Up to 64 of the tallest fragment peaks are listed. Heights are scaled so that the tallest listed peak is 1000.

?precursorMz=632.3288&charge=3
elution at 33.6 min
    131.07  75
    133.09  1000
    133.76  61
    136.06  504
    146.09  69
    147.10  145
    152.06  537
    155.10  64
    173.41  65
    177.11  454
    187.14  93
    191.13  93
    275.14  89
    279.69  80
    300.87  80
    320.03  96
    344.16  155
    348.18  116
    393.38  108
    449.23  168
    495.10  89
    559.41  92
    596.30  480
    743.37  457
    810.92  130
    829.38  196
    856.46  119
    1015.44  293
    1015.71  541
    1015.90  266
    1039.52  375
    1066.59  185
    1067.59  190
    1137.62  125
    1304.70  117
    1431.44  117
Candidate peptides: {"(+27.99)-VFSASTHAPLLFFTSGGK": "35%"}
Matched peaks: 596.30 = y6, 743.37 = y7, 1039.52 = b10, 829.38 = b8, 1067.59 = y10 iso1, 1066.59 = y10, 449.23 = y5, 344.16 = b3-18, 810.92 = y16^2, 1137.62 = y11, 856.46 = y8, 348.18 = y4, 275.14 = b2

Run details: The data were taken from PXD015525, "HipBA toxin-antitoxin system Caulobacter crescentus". The biological source of the sample is Caulobacter vibrioides NA1000. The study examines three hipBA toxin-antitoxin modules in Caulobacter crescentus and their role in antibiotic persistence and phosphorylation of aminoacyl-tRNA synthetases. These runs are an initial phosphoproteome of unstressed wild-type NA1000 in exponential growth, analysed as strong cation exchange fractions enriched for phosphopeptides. Cells lysed by pressure disruption, TCA/acetone protein precipitation, Lys-C/trypsin digestion, SCX fractionation, Fe-IMAC phosphopeptide enrichment; nano-LC C18 reversed phase, Q Exactive data-dependent MS/MS, positive mode. Sample conditions: strain: NA1000; material: cells; genotype: wild type; time: exponential phase; medium: PYE; extract: SCX fraction, IMAC phosphopeptide enrichment. The protein sample was treated with trypsin for digestion. Setup: Q Exactive, HCD.